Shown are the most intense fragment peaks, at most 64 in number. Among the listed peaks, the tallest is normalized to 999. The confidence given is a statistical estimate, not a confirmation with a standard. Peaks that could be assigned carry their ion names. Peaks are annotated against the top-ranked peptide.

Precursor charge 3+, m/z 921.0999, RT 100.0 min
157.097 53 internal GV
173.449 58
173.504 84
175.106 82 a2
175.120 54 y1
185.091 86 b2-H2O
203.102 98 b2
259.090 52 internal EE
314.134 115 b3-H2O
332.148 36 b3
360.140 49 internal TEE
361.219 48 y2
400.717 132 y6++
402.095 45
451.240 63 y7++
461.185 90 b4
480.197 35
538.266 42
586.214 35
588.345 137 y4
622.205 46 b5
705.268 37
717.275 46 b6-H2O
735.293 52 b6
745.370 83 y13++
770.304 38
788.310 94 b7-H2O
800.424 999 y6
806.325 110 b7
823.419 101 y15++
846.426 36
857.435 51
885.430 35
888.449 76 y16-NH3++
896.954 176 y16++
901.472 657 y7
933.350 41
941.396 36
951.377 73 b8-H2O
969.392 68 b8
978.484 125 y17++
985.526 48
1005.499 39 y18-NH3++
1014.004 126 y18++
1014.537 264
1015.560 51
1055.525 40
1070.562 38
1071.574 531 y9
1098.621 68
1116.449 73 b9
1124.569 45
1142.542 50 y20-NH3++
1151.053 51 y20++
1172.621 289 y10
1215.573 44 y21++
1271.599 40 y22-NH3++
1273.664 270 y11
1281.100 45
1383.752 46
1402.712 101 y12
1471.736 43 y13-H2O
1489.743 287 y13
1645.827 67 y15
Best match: TTEEC(cm)LAYFGVSETTGLTPDQVK(cm)R, medium
Neutral mass: 2760.278 Da

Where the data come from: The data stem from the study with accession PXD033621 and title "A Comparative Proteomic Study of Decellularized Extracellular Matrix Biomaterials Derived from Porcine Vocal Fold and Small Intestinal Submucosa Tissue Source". The origin of the sample is Sus scrofa. Sample conditions: material: vocal fold; treatment: native (not decellularized). Protein cleavage by trypsin. Data were collected on Orbitrap Fusion.